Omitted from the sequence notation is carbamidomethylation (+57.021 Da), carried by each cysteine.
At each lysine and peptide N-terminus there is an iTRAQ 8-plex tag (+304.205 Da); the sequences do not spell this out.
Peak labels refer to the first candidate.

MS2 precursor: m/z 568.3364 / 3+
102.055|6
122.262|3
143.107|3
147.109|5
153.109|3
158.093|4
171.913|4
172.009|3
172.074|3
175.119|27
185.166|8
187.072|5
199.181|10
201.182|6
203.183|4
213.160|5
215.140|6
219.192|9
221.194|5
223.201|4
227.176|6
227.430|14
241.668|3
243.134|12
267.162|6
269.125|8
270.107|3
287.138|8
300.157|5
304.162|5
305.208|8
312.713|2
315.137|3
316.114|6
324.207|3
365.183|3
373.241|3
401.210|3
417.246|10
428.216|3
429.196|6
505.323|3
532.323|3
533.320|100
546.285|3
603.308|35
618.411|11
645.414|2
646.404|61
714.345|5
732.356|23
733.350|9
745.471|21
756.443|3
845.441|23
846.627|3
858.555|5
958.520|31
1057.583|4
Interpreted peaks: 305.208 intact tag, 505.323 a2, 533.320 b2, 618.411 a3, 646.404 b3, 745.471 b4, 958.520 y5
Peptide: DLIVCLFSK (prob. 55%); alternatively DLIVLCFSK (prob. 20%); alternatively another sequence or form (prob. 25%)
Neutral mass: 1701.987 Da

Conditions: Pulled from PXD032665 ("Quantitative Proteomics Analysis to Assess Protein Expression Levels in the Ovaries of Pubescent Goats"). Sample from Capra hircus. The study compares ovarian protein abundance between prepubertal and pubertal goats of an indigenous breed to find proteins linked to puberty onset. Left ovaries from three prepubertal and three pubertal goats were labelled with iTRAQ, pooled and analysed together by LC-MS/MS. Conditions of this sample: strain: Anhui white goat; material: ovary; itraq mix: prepubertal and pubertal ovaries. Digestion of the proteins employed trypsin. Spectra were acquired on Q Exactive HF.